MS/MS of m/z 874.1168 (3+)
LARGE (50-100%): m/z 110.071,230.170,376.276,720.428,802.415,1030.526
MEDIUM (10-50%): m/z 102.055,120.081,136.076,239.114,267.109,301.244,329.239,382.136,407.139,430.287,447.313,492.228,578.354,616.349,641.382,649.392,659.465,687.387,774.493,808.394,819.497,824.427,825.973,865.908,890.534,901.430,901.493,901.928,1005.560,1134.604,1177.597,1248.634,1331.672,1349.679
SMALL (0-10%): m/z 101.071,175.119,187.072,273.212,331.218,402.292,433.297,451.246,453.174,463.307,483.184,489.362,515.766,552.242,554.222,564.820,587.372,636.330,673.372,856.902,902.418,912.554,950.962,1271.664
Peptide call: (tmt)-VTGEADVEFATHEDAVAAMAK(tmt) [0.99]
Formula: C108[13C]8H184N26[15N]2O38S; Monoisotopic mass: 2619.3256 Da; Precursor mass error: +1.1 ppm; Intensity explained: 80%; Cleavages seen: 18 of 20; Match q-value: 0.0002; Precursor neutral mass: 2619.329 Da; Order not fixed by the main ion series: G3-E4, V7-E8
Labelled peaks:
102.055: imm(E)
110.071: imm(H)
120.081: imm(F)
187.072: int. GE
230.170: intact tag
239.114: int. TH
267.109: int. HE
301.244: a1
329.239: b1
376.276: y1
382.136: int. HED
402.292: a2
430.287: b2
447.313: y2
453.174: int. HEDA
483.184: int. THED
578.354: y3
616.349: b4
636.330: y10++
649.392: y4
687.387: b5
720.428: y5
802.415: b6
808.394: b13++
819.497: y6
856.902: b14-H2O++
865.908: b14++
890.534: y7
901.430: b15++
901.928: b15++ isotope
950.962: b16++
1005.560: y8
1030.526: b8
1134.604: y9
1177.597: b9
1248.634: b10
1271.664: y10
1331.672: b11-H2O
1349.679: b11

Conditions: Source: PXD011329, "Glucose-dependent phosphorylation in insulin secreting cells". The sample material stems from Rattus norvegicus. Sample details: strain: INS-1E; material: cell lysate; medium: Krebs-Ringer bicarbonate HEPES buffer; extract: TiO2 phosphopeptide-enriched; multiplexed conditions: high glucose 16.7 mM and low glucose 2.5 mM at 5, 30 and 60 min. Protein cleavage by trypsin. Instrument = LTQ Orbitrap Elite.